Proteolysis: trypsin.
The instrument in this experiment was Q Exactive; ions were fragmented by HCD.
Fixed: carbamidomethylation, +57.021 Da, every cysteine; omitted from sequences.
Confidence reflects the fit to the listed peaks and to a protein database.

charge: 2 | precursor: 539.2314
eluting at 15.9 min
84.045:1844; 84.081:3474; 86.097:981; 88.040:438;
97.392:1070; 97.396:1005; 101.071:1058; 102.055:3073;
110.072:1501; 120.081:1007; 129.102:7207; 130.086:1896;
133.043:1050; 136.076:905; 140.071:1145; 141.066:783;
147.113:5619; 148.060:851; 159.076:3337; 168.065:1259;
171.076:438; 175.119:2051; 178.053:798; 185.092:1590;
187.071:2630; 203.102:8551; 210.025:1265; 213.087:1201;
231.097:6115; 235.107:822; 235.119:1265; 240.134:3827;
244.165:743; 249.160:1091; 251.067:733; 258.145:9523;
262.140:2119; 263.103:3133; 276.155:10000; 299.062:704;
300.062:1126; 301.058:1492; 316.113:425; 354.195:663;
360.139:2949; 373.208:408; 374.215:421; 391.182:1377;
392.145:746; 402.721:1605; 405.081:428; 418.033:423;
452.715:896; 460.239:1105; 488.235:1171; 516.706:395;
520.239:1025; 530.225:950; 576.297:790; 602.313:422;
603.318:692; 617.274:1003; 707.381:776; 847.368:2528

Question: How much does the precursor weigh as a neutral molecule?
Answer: 1076.448 Da, found by subtracting 1.00728 from the m/z and multiplying the difference by 2.

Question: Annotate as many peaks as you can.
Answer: 148.060 = y1 +E | 360.139 = y3 +PD | 488.235 = y4 +K | 617.274 = y5 +E | 847.368 = y7 +TE | 231.097 = b2 +TE | 213.087 = b2-H2O | 203.102 = a2 | 530.225 = p-H2O(2+) | 84.045 = E-H2O immonium | 84.081 = K-NH3 immonium | 88.040 = D immonium | 102.055 = E immonium

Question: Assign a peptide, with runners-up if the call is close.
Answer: TETEEKPDE
Certainty: near certain

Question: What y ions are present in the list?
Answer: y1, y3, y4, y5 and y7.

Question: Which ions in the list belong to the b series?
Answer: b2.